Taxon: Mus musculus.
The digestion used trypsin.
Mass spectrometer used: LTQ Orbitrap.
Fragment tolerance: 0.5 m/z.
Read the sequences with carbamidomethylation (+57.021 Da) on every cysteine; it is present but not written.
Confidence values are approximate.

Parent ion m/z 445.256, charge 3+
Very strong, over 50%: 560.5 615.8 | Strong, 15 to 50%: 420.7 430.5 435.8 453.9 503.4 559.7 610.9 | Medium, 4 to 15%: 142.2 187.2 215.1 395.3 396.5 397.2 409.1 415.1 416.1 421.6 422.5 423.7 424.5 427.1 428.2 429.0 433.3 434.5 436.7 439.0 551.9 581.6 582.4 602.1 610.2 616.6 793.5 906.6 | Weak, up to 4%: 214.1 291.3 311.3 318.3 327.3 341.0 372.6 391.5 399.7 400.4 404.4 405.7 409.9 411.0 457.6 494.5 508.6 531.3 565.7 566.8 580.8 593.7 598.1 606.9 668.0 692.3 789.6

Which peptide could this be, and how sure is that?
LTNVLFNHLEK(+6) (99%)

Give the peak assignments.
187.2 [a2], 215.1 [b2], 395.3 [y3], 397.2 [y6 2+], 453.9 [y7 2+], 503.4 [y8 2+], 560.5 [y9 2+], 610.9 [y10 2+], 793.5 [y6], 906.6 [y7]

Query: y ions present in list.
y3, y6, y7, y8, y9 and y10.